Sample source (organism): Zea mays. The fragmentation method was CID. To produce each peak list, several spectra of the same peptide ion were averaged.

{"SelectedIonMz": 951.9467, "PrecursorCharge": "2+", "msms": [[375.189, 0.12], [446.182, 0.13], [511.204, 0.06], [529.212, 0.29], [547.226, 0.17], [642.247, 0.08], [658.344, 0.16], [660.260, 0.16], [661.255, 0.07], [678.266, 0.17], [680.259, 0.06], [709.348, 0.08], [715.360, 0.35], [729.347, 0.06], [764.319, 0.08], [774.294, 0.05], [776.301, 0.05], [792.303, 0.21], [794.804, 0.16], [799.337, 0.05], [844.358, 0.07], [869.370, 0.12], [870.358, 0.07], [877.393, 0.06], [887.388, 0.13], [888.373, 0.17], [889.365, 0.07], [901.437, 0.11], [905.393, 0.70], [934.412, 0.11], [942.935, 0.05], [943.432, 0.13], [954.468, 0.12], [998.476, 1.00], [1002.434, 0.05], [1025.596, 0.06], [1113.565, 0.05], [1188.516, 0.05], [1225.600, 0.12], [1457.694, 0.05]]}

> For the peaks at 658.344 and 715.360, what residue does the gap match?
The step is 57.016; glycine (G) has residue mass 57.021 and matches it.

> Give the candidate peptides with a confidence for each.
DSTAATMNIPGEGPSVNNK - 99%

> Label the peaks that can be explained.
y3 = 375.19; y6 = 658.34; y7 = 715.36; y9 = 901.44; y10 = 998.48; y12 = 1225.60; y14 = 1457.69; y14(2+) = 729.35; b5 = 446.18; b6 = 547.23; b7 = 678.27; b8 = 792.30; b9 = 905.39; b10 = 1002.43; b12 = 1188.52; b6-H2O = 529.21; b7-H2O = 660.26; b8-H2O = 774.29; b9-H2O = 887.39; b9-NH3 = 888.37; a8 = 764.32; a9 = 877.39; prec-H2O(2+) = 942.94; prec-NH3(2+) = 943.43; b7-H2O+i = 661.26; b9-NH3+i = 889.37

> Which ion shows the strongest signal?
The peak at m/z 998.476 comes from y10, that is, the last 10 residues (PGEGPSVNNK), charge 1+.

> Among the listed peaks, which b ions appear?
b5, b6, b7, b8, b9, b10 and b12.

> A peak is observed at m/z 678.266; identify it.
Ion b7 is the peak at m/z 678.266: the first 7 residues (DSTAATM), charge 1+.

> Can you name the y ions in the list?
y3, y6, y7, y9, y10, y12 and y14.